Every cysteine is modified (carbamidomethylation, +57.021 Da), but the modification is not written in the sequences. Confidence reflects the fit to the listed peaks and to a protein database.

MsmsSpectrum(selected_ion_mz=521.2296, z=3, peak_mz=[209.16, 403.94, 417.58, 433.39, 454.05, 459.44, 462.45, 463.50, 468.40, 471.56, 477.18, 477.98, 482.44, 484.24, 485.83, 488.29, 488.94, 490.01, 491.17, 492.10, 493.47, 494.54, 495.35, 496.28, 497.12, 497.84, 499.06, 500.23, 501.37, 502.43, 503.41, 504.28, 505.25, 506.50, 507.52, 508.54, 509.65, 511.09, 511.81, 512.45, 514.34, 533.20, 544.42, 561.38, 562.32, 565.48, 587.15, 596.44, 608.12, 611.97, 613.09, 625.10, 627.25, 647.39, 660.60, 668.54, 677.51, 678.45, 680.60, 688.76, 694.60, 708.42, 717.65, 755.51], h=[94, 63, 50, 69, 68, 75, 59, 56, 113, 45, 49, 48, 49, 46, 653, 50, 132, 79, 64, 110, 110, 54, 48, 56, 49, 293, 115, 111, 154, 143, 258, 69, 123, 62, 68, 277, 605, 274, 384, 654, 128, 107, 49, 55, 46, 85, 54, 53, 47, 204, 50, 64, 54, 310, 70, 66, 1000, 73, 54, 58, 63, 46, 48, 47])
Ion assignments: 468.40 y7^2+, 611.97 y10^2+, 677.51 y11^2+, 497.84 y12^3+, 209.16 b2, 512.45 b5, 627.25 b6
First choice: AHMTADEMDEQRK - confident, 98%
Monoisotopic mass: 1560.6661 Da | Mass error: +0.6 ppm | Cleavages seen: 5 of 12 | Order not shown by the fragments: T4-A5, E7-K13

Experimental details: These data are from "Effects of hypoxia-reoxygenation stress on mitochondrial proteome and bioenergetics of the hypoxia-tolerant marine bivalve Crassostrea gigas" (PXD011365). Origin (species): Magallana gigas. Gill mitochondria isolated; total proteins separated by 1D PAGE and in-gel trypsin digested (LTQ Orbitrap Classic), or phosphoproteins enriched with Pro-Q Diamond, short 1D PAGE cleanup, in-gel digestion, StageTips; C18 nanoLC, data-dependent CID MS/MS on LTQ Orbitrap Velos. Protease used: trypsin. Fragment tolerance: 0.5 m/z.